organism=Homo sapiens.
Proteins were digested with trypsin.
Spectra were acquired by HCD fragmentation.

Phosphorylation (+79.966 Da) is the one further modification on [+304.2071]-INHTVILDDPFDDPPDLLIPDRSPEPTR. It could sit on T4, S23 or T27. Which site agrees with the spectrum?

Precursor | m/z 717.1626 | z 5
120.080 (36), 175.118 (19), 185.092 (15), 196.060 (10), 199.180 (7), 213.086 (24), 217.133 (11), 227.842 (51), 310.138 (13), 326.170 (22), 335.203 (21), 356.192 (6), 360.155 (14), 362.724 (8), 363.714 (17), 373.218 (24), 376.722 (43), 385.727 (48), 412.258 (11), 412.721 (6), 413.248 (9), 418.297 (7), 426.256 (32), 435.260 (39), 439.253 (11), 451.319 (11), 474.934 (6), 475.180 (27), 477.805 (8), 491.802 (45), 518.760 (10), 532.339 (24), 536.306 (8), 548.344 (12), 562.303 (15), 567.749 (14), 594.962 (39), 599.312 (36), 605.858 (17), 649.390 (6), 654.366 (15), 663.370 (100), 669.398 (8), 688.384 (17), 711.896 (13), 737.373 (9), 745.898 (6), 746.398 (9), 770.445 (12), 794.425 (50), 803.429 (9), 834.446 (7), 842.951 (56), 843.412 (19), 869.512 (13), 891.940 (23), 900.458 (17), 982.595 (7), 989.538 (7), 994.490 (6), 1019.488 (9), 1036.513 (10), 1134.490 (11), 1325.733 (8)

A modification at S23 accounts for y3 at 373.218 and y5 at 599.312, whereas one at T27 does not. With the modification on S23 there is a fit to b4++ at 385.727, b6++ at 491.802 and b9++ at 663.370; with it on T4 there is not. Answer: S23 ([+304.2071]-INHTVILDDPFDDPPDLLIPDRS[+79.9663]PEPTR).

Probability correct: 99%
Annotation: 120.080 imm. F, 175.118 y1, 185.092 internal DP-CO, 213.086 internal DP, 310.138 internal DPP, 326.170 internal PDL, 335.203 b3++, 356.192 y3-NH3, 360.155 internal DPF, 373.218 y3, 376.722 b4-H2O++, 385.727 b4++, 412.721 y7-H3PO4++, 418.297 b1, 426.256 b5-H2O++, 435.260 b5++, 439.253 internal PDLL, 475.180 internal DDPF, 491.802 b6++, 518.760 y9-H3PO4++, 532.339 b2, 536.306 internal PPDLL, 548.344 b7++, 567.749 y9++, 594.962 y15+++, 599.312 y5, 605.858 b8++, 649.390 internal PPDLLI, 654.366 b9-H2O++, 663.370 b9++, 669.398 b3, 688.384 y12-H3PO4++, 711.896 b10++, 737.373 y12++, 745.898 y13-H3PO4++, 746.398 y13-H3PO4++ iso1, 770.445 b4, 794.425 y14-H3PO4++, 842.951 b12++, 843.412 y14++, 869.512 b5, 891.940 y15++, 900.458 b13++, 982.595 b6, 1036.513 y9-H3PO4, 1134.490 y9, 1325.733 b9